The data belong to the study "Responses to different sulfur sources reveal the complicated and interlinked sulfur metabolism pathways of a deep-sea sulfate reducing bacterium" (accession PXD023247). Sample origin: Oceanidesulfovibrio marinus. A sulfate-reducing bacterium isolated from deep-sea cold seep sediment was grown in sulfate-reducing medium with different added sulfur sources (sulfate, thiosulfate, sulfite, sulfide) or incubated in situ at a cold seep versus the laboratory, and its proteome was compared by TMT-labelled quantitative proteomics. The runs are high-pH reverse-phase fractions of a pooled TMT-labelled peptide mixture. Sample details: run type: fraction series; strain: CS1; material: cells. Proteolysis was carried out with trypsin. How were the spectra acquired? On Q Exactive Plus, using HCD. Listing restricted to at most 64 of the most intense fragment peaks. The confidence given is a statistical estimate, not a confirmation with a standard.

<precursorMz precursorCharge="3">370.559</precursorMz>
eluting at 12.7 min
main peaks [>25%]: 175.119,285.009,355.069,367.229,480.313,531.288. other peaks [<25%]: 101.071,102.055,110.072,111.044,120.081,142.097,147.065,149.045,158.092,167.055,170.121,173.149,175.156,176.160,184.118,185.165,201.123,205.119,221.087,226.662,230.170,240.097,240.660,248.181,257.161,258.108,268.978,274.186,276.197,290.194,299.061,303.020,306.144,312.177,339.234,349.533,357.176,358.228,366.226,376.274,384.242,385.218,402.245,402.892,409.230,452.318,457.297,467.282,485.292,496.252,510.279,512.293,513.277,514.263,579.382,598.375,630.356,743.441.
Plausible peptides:
1. (tmt)-HLVEQVR (0.99)
Mods: a TMT 6/10/11-plex tag on the N-terminus; Elemental formula: C46[13C]4H85N14[15N]O13; Cleavages seen: 6 of 6; Measured neutral mass: 1108.655 Da; Residues the ladder does not order: none
Labelled peaks: y1 = 175.12, y2 = 274.19, y3 = 402.25, y4 = 531.29, y5 = 630.36, y6 = 743.44, b1 = 367.23, b1 2+ = 184.12, b2 = 480.31, b2 2+ = 240.66, b3 = 579.38, b3 2+ = 290.19, y1-NH3 = 158.09, y2-NH3 = 257.16, y3-NH3 = 385.22, y4-H2O = 513.28, y4-NH3 = 514.26, a1 = 339.23, a2 = 452.32, EQ-H2O internal = 240.10, EQ internal = 258.11, VEQ internal = 357.18, imm. Q = 101.07, imm. E = 102.06, imm. H = 110.07, whole tag = 230.17